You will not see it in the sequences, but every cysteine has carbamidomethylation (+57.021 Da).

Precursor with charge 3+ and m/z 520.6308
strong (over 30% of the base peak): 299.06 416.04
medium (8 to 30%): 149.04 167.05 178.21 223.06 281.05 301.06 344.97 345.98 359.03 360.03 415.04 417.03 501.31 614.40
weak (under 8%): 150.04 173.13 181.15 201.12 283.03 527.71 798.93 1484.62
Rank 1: TVAPSLETFLNVIR 60%
Peak labels: 173.13: a2, 201.12: b2, 501.31: y4, 614.40: y5

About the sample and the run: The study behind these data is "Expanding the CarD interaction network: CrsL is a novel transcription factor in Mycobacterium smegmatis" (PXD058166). The sample analysed here came from Mycolicibacterium smegmatis. Peptides were produced with trypsin as the protease. MS instrument: Orbitrap Fusion Lumos | fragmentation: HCD.